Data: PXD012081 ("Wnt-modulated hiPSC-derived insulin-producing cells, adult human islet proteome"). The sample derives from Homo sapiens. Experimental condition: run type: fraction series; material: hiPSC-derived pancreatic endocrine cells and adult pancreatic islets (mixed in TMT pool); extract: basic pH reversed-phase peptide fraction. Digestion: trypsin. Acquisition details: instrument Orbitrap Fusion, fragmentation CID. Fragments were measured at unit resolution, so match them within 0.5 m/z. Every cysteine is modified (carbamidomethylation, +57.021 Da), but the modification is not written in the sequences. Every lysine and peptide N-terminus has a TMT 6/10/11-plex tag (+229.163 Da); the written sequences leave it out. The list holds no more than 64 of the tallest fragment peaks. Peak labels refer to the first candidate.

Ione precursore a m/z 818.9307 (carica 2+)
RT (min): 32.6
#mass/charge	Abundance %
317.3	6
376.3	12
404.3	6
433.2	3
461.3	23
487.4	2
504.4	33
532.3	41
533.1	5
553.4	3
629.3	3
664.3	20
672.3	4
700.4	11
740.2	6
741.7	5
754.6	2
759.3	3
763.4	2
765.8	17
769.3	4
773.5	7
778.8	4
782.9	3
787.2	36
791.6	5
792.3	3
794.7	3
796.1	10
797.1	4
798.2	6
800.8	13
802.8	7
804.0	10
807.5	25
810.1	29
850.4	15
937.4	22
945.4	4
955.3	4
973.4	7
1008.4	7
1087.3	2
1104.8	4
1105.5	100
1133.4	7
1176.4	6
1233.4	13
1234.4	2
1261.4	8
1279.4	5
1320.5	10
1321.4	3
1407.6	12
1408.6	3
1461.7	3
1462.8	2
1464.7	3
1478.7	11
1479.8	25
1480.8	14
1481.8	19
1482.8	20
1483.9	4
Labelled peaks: 317.3 b1; 376.3 y1 or a2; 404.3 b2; 433.2 a3; 461.3 b3; 504.4 y2; 532.3 b4; 533.1 b4 13C; 553.4 y7++; 629.3 b5; 664.3 y3; 672.3 a6; 700.4 b6; 759.3 a7; 769.3 b7-H2O; 787.2 b7; 810.1 parent-H2O++; 850.4 y4; 937.4 y5; 945.4 a8; 973.4 b8; 1008.4 y6; 1105.5 y7; 1133.4 b9; 1233.4 y9; 1234.4 y9 13C; 1261.4 b10; 1320.5 y10; 1321.4 y10 13C
ID: SSGAPASWCQK [0.99]
Mods: only the fixed ones | Calculated mass: 1635.8445 Da | Mass error: +1.5 ppm | Share of listed intensity explained: 62% | Backbone bonds with an ion: 10 of 10